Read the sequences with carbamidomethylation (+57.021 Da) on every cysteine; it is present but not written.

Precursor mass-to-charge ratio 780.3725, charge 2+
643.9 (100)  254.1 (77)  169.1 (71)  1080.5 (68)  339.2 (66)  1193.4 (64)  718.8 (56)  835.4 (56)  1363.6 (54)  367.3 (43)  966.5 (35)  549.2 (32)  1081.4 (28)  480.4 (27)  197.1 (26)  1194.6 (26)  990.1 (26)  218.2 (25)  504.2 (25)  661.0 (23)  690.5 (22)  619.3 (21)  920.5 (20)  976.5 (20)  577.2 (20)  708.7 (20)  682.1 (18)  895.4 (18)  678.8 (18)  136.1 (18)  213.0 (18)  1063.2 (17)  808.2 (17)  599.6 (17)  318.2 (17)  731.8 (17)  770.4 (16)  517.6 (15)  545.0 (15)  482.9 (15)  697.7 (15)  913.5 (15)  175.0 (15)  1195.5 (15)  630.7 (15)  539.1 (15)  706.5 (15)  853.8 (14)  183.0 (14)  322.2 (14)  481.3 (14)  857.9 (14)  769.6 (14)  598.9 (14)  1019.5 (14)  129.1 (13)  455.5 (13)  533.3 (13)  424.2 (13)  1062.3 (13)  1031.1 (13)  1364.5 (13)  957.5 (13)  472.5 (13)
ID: PVGILNMTDDGGGDAK [99%]
Molecular formula: C64H106N18O25S; Share of listed intensity explained: 48%; Backbone bonds with an ion: 10 of 15; Measured neutral mass: 1558.730 Da; Residues the ladder does not order: T8-D9, G11-D14, A15-K16
Peak annotations: {"254.1": "b(3)", "169.1": "a(2)", "1080.5": "y(11)", "339.2": "a(4)", "1193.4": "y(12)", "835.4": "y(9)", "1363.6": "y(14)", "367.3": "b(4)", "966.5": "y(10)", "1081.4": "y(11) 13C", "480.4": "b(5)", "197.1": "b(2)", "1194.6": "y(12) 13C", "218.2": "y(2)", "504.2": "y(6)", "619.3": "y(7)", "731.8": "y(15)++", "913.5": "a(9)", "129.1": "y(1)-H2O", "1364.5": "y(14) 13C"}

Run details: The sample was digested using trypsin. These are HCD spectra acquired on Orbitrap Fusion. Low-resolution MS/MS; allow 0.5 m/z on fragment masses.